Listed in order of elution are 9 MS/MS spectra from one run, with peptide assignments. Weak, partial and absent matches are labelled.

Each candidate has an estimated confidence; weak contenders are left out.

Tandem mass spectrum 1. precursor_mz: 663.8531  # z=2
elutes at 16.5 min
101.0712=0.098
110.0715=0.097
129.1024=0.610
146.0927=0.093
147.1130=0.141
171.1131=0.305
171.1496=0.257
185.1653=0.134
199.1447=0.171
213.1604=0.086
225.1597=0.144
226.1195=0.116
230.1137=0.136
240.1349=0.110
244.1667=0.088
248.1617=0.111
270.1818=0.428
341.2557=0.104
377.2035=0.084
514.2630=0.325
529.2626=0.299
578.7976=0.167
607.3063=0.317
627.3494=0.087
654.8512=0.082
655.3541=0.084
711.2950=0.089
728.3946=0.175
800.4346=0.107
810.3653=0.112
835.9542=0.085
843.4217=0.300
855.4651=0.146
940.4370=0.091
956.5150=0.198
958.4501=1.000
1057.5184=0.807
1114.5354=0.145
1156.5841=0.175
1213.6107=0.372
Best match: IGVVDDTIHETK (50%) / LGVVDDTIHETK (50%)
These differ only by I and L, which have the same mass.
Measured neutral mass: 1325.692 Da
Interpreted peaks (best match): 110.0715 -> imm(H), 129.1024 -> y1-H2O, 147.1130 -> y1, 171.1131 -> b2, 171.1496 -> int VV-CO, 199.1447 -> int VV, 248.1617 -> y2, 270.1818 -> b3, 377.2035 -> y3, 514.2630 -> y4, 529.2626 -> y9^2, 578.7976 -> y10^2, 607.3063 -> y11^2, 627.3494 -> y5, 654.8512 -> prec-H2O^2, 655.3541 -> prec-H2O^2+i, 728.3946 -> y6, 843.4217 -> y7, 940.4370 -> y8-H2O, 958.4501 -> y8, 1057.5184 -> y9, 1156.5841 -> y10, 1213.6107 -> y11

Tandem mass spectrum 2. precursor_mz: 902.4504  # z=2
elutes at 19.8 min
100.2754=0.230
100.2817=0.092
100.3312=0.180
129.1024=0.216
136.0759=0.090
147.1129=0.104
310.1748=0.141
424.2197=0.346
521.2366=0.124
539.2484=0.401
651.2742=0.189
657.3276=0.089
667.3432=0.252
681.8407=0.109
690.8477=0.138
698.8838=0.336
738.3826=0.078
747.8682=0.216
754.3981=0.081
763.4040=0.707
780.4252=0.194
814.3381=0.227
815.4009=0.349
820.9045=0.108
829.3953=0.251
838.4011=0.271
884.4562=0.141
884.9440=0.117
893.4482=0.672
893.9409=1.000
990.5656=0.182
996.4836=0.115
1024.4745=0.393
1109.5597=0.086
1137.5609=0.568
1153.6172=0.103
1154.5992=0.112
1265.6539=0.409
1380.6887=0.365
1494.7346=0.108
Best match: YDESRYPILKDNYK (99%)
Precursor mass error: +1.3 ppm
Measured neutral mass: 1802.886 Da
Interpreted peaks: 129.1024 -> y1-H2O, 136.0759 -> imm(Y), 147.1129 -> y1, 310.1748 -> y2, 424.2197 -> y3, 521.2366 -> y4-H2O, 539.2484 -> y4, 651.2742 -> b5, 667.3432 -> y5, 681.8407 -> b11-H2O^2, 690.8477 -> b11^2, 698.8838 -> y11^2, 747.8682 -> b12^2, 754.3981 -> y12-H2O^2, 763.4040 -> y12^2, 780.4252 -> y6, 814.3381 -> b6, 829.3953 -> b13^2, 893.4482 -> prec-H2O^2, 893.9409 -> prec-NH3^2, 990.5656 -> y8, 996.4836 -> a8, 1024.4745 -> b8, 1109.5597 -> a9, 1137.5609 -> b9, 1153.6172 -> y9, 1265.6539 -> b10, 1380.6887 -> b11, 1494.7346 -> b12

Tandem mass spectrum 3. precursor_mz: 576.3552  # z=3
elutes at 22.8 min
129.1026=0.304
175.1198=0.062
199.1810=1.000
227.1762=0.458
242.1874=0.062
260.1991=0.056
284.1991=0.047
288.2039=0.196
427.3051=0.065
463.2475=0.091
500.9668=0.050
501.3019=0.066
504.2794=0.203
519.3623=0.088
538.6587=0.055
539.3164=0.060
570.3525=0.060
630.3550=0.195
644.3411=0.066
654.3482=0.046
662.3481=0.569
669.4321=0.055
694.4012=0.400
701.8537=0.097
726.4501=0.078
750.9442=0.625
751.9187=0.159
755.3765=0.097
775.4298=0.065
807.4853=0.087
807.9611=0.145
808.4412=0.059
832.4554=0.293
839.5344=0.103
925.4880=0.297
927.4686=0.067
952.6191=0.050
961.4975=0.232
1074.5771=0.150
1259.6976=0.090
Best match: IIIKGKIEGLSASEIR (99%)
Precursor mass error: +4.9 ppm
Measured neutral mass: 1726.044 Da
Interpreted peaks: 175.1198 -> y1, 199.1810 -> a2, 227.1762 -> b2, 242.1874 -> int IK, 288.2039 -> y2, 427.3051 -> int IKGK, 500.9668 -> y14^3, 501.3019 -> y14^3+i, 504.2794 -> y4, 538.6587 -> y15^3, 570.3525 -> prec-H2O^3, 630.3550 -> y12^2, 644.3411 -> y6-H2O, 662.3481 -> y6, 694.4012 -> y13^2, 750.9442 -> y14^2, 775.4298 -> y7, 807.4853 -> y15^2, 832.4554 -> y8, 952.6191 -> b9, 961.4975 -> y9, 1074.5771 -> y10, 1259.6976 -> y12

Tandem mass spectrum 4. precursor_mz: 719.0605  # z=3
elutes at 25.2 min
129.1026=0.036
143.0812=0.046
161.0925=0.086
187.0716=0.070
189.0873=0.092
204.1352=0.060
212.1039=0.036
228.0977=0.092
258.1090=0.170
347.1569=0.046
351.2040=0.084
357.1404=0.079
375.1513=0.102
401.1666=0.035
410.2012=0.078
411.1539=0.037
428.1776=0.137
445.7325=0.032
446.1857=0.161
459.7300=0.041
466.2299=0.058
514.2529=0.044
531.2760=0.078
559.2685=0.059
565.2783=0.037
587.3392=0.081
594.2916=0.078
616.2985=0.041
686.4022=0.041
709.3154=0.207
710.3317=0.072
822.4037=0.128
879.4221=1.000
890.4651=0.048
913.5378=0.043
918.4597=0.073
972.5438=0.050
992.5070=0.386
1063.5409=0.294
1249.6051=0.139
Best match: ARPHNENVPNINLVPTEIK (90%)
Precursor mass error: +2.4 ppm
Measured neutral mass: 2154.160 Da
Interpreted peaks: 129.1026 -> y1-H2O, 410.2012 -> b7^2, 459.7300 -> b8^2, 559.2685 -> b5-NH3, 565.2783 -> b10^2, 587.3392 -> y5, 686.4022 -> y6, 890.4651 -> a8, 913.5378 -> y8, 918.4597 -> b8
Probable co-eluting peptide: STGEAIGIDQDFGK (2+, m/z 719.35): 189.0873 -> b2, 204.1352 -> y2, 351.2040 -> y3, 375.1513 -> b4, 446.1857 -> b5, 466.2299 -> y4, 594.2916 -> y5, 709.3154 -> y6, 822.4037 -> y7, 879.4221 -> y8, 992.5070 -> y9, 1063.5409 -> y10, 1249.6051 -> y12

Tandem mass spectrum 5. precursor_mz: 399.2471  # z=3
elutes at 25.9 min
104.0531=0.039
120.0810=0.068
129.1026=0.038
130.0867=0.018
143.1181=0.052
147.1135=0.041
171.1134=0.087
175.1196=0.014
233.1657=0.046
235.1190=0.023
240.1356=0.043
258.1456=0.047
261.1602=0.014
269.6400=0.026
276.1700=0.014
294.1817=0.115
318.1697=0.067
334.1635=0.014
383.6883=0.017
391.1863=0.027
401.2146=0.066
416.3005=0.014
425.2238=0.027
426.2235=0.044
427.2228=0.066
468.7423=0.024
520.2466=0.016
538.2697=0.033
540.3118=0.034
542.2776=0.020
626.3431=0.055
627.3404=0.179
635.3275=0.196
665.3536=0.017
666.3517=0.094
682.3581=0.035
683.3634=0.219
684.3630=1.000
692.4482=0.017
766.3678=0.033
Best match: DKFLYLLKR (85%)
Precursor mass error: +5.8 ppm
Measured neutral mass: 1194.719 Da
Interpreted peaks: 120.0810 -> imm(F), 175.1196 -> y1, 416.3005 -> y3, 692.4482 -> y5
Probable co-eluting peptide: IFGLMPHPER (3+, m/z 399.55): 261.1602 -> b2, 401.2146 -> y3, 538.2697 -> y4, 635.3275 -> y5, 766.3678 -> y6

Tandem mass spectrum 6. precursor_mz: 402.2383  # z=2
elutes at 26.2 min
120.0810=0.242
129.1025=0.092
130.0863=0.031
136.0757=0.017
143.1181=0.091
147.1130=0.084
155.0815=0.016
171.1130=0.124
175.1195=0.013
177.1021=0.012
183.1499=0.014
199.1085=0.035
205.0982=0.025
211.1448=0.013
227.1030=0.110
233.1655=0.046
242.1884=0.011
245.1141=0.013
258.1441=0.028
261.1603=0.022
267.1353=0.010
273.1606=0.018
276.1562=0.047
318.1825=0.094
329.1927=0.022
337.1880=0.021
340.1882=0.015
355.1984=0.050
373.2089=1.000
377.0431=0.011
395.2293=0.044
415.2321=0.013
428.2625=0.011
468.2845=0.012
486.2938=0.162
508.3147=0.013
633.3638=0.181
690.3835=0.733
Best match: LGFLPEK (99%)
Precursor mass error: +3.9 ppm
Measured neutral mass: 802.462 Da
Interpreted peaks: 120.0810 -> imm(F), 129.1025 -> y1-H2O, 130.0863 -> y1-NH3, 143.1181 -> a2, 147.1130 -> y1, 171.1130 -> b2, 177.1021 -> int GF-CO, 183.1499 -> int LP-CO, 199.1085 -> int PE-CO, 205.0982 -> int GF, 211.1448 -> int LP, 227.1030 -> int PE, 233.1655 -> int FL-CO, 258.1441 -> y2-H2O, 261.1603 -> int FL, 276.1562 -> y2, 318.1825 -> b3, 340.1882 -> int LPE, 355.1984 -> y3-H2O, 373.2089 -> y3, 415.2321 -> int GFLP, 468.2845 -> y4-H2O, 486.2938 -> y4, 633.3638 -> y5, 690.3835 -> y6

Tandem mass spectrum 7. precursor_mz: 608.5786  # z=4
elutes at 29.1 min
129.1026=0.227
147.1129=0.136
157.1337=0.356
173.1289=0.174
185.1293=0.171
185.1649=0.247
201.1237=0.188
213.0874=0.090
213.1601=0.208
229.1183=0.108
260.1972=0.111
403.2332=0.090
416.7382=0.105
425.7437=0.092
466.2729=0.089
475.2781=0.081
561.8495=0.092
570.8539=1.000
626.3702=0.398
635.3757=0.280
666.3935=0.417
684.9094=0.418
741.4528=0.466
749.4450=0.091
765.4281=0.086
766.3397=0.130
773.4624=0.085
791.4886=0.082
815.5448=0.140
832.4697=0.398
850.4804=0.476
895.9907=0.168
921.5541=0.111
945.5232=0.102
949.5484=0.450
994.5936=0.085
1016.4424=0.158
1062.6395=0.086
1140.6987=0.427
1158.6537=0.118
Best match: ALDNGAVDFIEKPSGSVSLDIRK (60%)
Measured neutral mass: 2430.285 Da
Interpreted peaks: 129.1026 -> y1-H2O, 147.1129 -> y1, 157.1337 -> a2, 185.1293 -> b2, 895.9907 -> y16^2, 945.5232 -> y17^2, 1158.6537 -> y11
Probable co-eluting peptide: LAIRPDPSVLVEPDIAKDKILK (4+, m/z 608.37): 260.1972 -> y2, 666.3935 -> b6, 850.4804 -> b8, 949.5484 -> b9, 1062.6395 -> b10, 1140.6987 -> y10

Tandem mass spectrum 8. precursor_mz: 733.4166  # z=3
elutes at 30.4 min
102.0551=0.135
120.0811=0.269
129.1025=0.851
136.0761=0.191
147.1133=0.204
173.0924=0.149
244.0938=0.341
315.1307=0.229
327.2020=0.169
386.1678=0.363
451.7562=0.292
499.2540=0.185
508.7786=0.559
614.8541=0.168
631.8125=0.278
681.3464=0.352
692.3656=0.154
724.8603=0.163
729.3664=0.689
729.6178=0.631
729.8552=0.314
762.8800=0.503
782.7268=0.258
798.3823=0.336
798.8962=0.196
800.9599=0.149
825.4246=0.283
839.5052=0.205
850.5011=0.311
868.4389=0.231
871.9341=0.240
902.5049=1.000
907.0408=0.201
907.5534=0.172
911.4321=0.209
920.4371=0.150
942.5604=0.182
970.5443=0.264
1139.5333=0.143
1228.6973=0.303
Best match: AGDAAIVKLMPTKPLVMESVK (99%)
Precursor mass error: +3.0 ppm
Measured neutral mass: 2197.228 Da
Interpreted peaks: 102.0551 -> imm(E), 129.1025 -> y1-H2O, 147.1133 -> y1, 244.0938 -> b3, 315.1307 -> b4, 327.2020 -> int PTK, 386.1678 -> b5, 451.7562 -> y8^2, 499.2540 -> b6, 614.8541 -> y11^2, 692.3656 -> y6, 800.9599 -> y14^2, 839.5052 -> b9, 850.5011 -> y15^2, 902.5049 -> y8, 907.0408 -> y16^2, 942.5604 -> y17^2, 970.5443 -> b10, 1228.6973 -> y11

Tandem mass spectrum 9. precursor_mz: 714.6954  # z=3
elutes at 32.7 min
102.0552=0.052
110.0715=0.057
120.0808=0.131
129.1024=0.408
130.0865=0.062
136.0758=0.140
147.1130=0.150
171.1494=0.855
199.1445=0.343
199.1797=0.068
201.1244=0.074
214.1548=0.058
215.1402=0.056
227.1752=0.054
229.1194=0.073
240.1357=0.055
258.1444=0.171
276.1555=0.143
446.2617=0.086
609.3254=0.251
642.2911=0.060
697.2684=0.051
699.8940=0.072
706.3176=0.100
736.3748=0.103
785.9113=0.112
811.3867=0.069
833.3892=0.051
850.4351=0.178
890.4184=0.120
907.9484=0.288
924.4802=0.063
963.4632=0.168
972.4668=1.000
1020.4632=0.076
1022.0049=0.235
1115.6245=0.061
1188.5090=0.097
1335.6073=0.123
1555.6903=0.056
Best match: VVEDEVYRLDLSDYGIEK (99%)
Precursor mass error: +5.4 ppm
Measured neutral mass: 2141.064 Da
Interpreted peaks: 102.0552 -> imm(E), 129.1024 -> y1-H2O, 130.0865 -> y1-NH3, 136.0758 -> imm(Y), 147.1130 -> y1, 171.1494 -> a2, 199.1445 -> b2, 201.1244 -> int LS, 229.1194 -> int VE, 258.1444 -> y2-H2O, 276.1555 -> y2, 446.2617 -> y4, 609.3254 -> y5, 736.3748 -> y12^2, 785.9113 -> y13^2, 811.3867 -> y7, 850.4351 -> y14^2, 907.9484 -> y15^2, 963.4632 -> y16-H2O^2, 972.4668 -> y16^2, 1022.0049 -> y17^2

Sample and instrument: The study's record names Nitratidesulfovibrio vulgaris str. Hildenborough and Methanococcus maripaludis S2. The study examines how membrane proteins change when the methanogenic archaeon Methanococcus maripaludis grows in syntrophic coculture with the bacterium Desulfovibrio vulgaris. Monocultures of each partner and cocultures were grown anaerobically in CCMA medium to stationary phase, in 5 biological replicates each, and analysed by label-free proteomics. Conditions of this sample: treatment: monoculture; material: whole cells; medium: CCMA medium, anaerobic, 37 °C; time: stationary phase. Enzyme: trypsin. Spectra were acquired by HCD fragmentation; the instrument was Orbitrap Exploris 480.